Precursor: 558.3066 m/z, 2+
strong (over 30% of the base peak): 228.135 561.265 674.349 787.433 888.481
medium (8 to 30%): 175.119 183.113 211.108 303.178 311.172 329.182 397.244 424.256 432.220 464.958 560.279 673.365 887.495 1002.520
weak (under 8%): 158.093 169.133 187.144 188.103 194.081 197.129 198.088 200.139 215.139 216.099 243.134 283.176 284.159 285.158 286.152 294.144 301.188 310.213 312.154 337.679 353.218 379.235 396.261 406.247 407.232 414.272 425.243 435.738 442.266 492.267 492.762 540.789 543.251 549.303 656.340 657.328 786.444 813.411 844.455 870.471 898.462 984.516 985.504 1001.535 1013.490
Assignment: LNTILQ[Deamidated]EQR (prob. 0.99)
Chemical formula: C47H82N14O17
Calculated mass: 1114.5982 Da
Precursor error: +0.4 ppm
Source protein: E3 ubiquitin-protein ligase TRIM13 (TRIM13, O60858)
Position in protein: 222-230
Ions assigned:
mz,ion
674.349,y5
888.481,y7
228.135,b2
787.433,y6
561.265,y4
329.182,b3
311.172,b3-H2O
303.178,y2
432.220,y3
211.108,b2-NH3
1002.520,y8
175.119,y1
424.256,b4-H2O
492.762,y8-H2O(2+)
187.144,int(TI-CO)
216.099,int(NT)
197.129,int(TI-H2O)
549.303,precursor-H2O(2+)
215.139,int(TI)
200.139,a2
435.738,y7-H2O(2+)
870.471,y7-H2O
985.504,y8-NH3
984.516,y8-H2O
543.251,y4-H2O
414.272,a4
286.152,y2-NH3
442.266,b4
656.340,y5-H2O
425.243,b4-NH3
312.154,b3-NH3
198.088,int(NT-H2O)
301.188,a3
188.103,int(NT-CO)
158.093,y1-NH3
243.134,int(LQ[Deamidated])
337.679,y5(2+)

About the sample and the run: Derived from Homo sapiens. The protease used was trypsin. For these spectra the fragmentation method was HCD.